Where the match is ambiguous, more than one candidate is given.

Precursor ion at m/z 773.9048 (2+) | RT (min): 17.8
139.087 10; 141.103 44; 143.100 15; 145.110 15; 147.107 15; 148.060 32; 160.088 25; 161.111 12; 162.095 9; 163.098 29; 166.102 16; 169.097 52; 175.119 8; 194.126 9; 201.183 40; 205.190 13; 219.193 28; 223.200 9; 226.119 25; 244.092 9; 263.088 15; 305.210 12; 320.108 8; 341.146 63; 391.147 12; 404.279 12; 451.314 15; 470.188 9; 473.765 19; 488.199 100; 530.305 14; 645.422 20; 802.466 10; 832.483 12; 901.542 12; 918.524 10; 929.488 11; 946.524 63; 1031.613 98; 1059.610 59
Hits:
#1 [iTRAQ8plex]-RIEENLPAGDE [99%]
Formula: C58[13C]7H107N18[15N]O24; Theoretical neutral mass: 1545.7942 Da; Mass error: +0.6 ppm; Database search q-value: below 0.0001; Protein match: Trafficking protein particle complex subunit (A0A3Q1FNK3); Protein positions: 170-180; Taxon: Acanthochromis polyacanthus; Measured neutral mass: 1545.795 Da; Residues whose order the peaks leave open: R1-E4
Labelled peaks:
| m/z | ion |
|---|---|
| 148.060 | y1 |
| 226.119 | int PAG |
| 244.092 | int AGD |
| 263.088 | y2 |
| 305.210 | intact tag |
| 320.108 | y3 |
| 341.146 | int PAGD |
| 391.147 | y4 |
| 470.188 | y5-H2O |
| 473.765 | b5^2 |
| 488.199 | y5 |
| 530.305 | b6^2 |
| 832.483 | b4 |
| 929.488 | b5-NH3 |
| 946.524 | b5 |
| 1031.613 | a6 |
| 1059.610 | b6 |

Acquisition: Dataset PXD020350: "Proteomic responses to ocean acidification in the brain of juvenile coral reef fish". Source species: Acanthochromis polyacanthus. Sample details: material: whole brain; time: juvenile, 5 weeks old; extract: protein, tryptic peptides, SCX fractionated; mixed channels: control and elevated CO2 (short-term, long-term, inter-generational) for sensitive and tolerant parental phenotypes. Protease for the digest: trypsin. The data come from Q Exactive HF.